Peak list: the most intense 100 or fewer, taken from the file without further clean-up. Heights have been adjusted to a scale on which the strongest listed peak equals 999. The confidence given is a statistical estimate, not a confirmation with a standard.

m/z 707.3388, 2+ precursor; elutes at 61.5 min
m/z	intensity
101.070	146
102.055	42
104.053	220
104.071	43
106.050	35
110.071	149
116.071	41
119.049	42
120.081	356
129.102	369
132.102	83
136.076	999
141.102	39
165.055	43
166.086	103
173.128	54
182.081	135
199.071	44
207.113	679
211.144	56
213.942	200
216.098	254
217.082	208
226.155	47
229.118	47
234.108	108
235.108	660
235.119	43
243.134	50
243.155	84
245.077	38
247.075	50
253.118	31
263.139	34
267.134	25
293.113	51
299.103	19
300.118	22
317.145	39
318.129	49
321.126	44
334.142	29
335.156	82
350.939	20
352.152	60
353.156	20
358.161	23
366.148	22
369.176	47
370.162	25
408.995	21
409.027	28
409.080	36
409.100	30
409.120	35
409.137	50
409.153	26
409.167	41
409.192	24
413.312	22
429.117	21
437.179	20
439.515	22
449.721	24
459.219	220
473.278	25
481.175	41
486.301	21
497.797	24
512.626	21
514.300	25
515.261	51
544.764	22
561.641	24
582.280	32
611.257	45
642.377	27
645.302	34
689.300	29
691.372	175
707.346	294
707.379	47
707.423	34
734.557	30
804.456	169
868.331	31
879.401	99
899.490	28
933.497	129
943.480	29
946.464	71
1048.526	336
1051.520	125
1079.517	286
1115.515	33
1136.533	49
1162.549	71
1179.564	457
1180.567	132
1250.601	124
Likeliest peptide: YAMDELRSLTQS
Match probability: 0.99
Chemical formula: C59H96N16O22S | Monoisotopic mass: 1412.6606 Da | Precursor mass error: +1.7 ppm | Matched intensity: 59% | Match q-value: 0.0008 | Species: Homo sapiens | Observed mass: 1412.663 Da | Order not fixed by the main ion series: S8-L9
Peaks accounted for: 101.070 immonium Q; 102.055 immonium E; 104.053 immonium M; 106.050 y1; 136.076 immonium Y; 207.113 a2; 216.098 y2-H2O; 217.082 y2-NH3; 234.108 y2; 235.108 b2; 243.134 int. EL; 245.077 int. DE; 247.075 int. MD; 317.145 y3-H2O; 318.129 y3-NH3; 335.156 y3; 358.161 int. DEL; 366.148 b3; 481.175 b4; 691.372 y6; 804.456 y7; 879.401 b7; 933.497 y8; 1048.526 y9; 1051.520 a9; 1079.517 b9; 1162.549 b10-H2O; 1179.564 y10; 1180.567 y10 iso1; 1250.601 y11

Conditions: The study's record names Homo sapiens and Human immunodeficiency virus 1. Experimental condition: strain: CD4.221-C*12:02; material: B lymphoblastoid cells; treatment: HIV-1 NL4-3 PolV472A infection; genotype: virus Pol V472A mutant; time: 3 days post infection; extract: HLA class I peptides (W6/32 immunoprecipitation); fraction: odd fraction pool. Protease digestion: not performed. MS/MS acquired on Q Exactive HF.